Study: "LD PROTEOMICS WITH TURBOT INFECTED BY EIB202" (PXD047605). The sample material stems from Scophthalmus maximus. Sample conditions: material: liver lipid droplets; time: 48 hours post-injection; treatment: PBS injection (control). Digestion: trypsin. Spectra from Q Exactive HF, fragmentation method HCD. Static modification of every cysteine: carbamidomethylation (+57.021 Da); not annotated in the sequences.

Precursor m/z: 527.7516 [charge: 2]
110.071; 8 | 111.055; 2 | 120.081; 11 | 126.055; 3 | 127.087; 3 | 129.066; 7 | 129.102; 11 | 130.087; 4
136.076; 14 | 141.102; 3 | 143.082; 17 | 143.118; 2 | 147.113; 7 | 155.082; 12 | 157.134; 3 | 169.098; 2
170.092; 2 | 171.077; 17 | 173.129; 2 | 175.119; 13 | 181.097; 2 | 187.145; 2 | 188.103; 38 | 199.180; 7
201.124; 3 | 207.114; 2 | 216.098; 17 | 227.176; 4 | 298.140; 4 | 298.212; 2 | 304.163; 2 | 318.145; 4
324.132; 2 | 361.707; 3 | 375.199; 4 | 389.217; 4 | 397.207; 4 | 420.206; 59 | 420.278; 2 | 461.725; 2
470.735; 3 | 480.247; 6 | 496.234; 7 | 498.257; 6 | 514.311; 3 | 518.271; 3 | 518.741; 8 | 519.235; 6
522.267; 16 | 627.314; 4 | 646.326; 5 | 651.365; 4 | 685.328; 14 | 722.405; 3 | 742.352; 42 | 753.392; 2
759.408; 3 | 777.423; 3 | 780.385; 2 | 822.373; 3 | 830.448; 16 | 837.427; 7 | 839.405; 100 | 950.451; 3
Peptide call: NTPGYFAER 0.99
Modifications: none
Elemental formula: C47H67N13O15
Monoisotopic mass: 1053.4880 Da
Precursor mass error: +0.7 ppm
Bond coverage: 8 of 8
Neutral mass: 1053.489 Da
What each peak is: y7 at 839.405; y7(2+) at 420.206; y6 at 742.352; a2 at 188.103; b2 at 216.098; y4 at 522.267; y5 at 685.328; Imm-Y at 136.076; y1 at 175.119; PG internal at 155.082; Imm-F at 120.081; parent-18(2+) at 518.741; parent-17(2+) at 519.235; y3 at 375.199; PGY internal at 318.145; y7-17 at 822.373; y8(2+) at 470.735; PG-28 internal at 127.087; y8-18(2+) at 461.725; y2 at 304.163